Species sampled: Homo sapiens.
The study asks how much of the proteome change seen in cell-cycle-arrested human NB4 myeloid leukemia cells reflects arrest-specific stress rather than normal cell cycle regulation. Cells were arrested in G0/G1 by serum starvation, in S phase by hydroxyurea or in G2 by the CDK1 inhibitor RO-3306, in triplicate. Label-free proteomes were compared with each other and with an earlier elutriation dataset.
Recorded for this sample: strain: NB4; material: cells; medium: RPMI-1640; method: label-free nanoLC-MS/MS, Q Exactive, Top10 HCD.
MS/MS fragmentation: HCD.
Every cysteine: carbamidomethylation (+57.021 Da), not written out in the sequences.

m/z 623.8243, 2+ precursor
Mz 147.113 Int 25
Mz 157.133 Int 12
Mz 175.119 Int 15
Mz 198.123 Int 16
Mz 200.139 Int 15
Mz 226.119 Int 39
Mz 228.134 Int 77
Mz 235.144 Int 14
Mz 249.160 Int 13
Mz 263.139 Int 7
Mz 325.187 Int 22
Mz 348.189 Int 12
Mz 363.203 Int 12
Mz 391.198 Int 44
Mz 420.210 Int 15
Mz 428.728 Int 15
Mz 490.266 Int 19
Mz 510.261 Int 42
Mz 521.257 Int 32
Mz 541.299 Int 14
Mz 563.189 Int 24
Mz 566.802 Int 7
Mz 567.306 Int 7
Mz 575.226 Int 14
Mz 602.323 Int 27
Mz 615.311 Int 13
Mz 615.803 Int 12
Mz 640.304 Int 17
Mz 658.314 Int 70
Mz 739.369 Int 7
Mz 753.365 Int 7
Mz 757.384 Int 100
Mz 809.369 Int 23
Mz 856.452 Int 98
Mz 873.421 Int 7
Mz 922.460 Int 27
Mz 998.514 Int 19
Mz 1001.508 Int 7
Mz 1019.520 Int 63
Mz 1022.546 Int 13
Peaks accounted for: y1+ at 147.113, a2+ at 200.139, b2+ at 228.134, int(YV-CO) at 235.144, int(YV) at 263.139, a3+ at 363.203, b3+ at 391.198, y4+ at 420.210, y8++ at 428.728, b4+ at 490.266, y9++ at 510.261, y5+ at 521.257, y10++ at 566.802, y10++ isotope at 567.306, p-NH3++ at 615.311, y6-H2O+ at 640.304, y6+ at 658.314, y7-H2O+ at 739.369, y7+ at 757.384, y8+ at 856.452, y9-H2O+ at 1001.508, y9+ at 1019.520
Candidate: (carb)-ALYVVHTSGEK (99%)
Elemental formula: C55H87N15O18 | Monoisotopic mass: 1245.6354 Da | Mass error: -1.0 ppm | Matched intensity: 69% | Backbone bonds with an ion: 8 of 10 | Taxon: Homo sapiens | Observed mass: 1245.634 Da | Stretches of unproven order: S8-E10